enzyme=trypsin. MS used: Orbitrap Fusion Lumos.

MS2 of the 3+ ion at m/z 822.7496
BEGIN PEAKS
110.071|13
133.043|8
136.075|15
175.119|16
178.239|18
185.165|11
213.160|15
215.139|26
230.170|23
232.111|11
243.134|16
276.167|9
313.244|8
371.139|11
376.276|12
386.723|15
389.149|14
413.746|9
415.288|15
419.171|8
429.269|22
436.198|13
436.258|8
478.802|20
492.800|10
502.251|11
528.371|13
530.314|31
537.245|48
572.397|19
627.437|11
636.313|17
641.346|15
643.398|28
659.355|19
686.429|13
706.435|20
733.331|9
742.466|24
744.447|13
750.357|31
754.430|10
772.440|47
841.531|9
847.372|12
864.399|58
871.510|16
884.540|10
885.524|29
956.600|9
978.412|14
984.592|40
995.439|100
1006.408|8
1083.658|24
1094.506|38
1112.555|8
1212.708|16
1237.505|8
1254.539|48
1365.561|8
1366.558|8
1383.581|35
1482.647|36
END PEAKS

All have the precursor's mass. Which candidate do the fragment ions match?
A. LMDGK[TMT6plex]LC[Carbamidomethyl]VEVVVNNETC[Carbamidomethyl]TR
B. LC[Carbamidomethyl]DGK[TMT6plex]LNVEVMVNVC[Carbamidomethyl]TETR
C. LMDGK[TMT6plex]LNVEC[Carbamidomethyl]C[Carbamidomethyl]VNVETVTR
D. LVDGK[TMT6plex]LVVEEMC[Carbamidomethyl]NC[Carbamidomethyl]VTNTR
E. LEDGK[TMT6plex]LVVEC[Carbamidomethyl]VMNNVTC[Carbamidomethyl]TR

E, which is LEDGK[TMT6plex]LVVEC[Carbamidomethyl]VMNNVTC[Carbamidomethyl]TR.

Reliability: 99%
Annotated peaks:
175.119,y1
276.167,y2
436.198,y3
537.245,y4
636.313,y5
750.357,y6
864.399,y7
995.439,y8
1094.506,y9
1254.539,y10
1383.581,y11
1482.647,y12
1112.555,y17^2
243.134,b2
772.440,b5
386.723,b5^2
885.524,b6
984.592,b7
492.800,b7^2
1083.658,b8
1212.708,b9
419.171,y3-NH3
733.331,y6-NH3
847.372,y7-NH3
978.412,y8-NH3
1237.505,y10-NH3
1365.561,y11-H2O
1366.558,y11-NH3
754.430,b5-H2O
215.139,a2
744.447,a5
956.600,a7
185.165,internal-LV-CO
213.160,internal-LV
371.139,internal-VEC[Carbamidomethyl]-H2O
389.149,internal-VEC[Carbamidomethyl]
415.288,internal-GK[TMT6plex]
528.371,internal-GK[TMT6plex]L
530.314,internal-DGK[TMT6plex]
627.437,internal-GK[TMT6plex]LV
643.398,internal-DGK[TMT6plex]L
659.355,internal-EDGK[TMT6plex]
133.043,immonium C(cam)
230.170,cleaved tag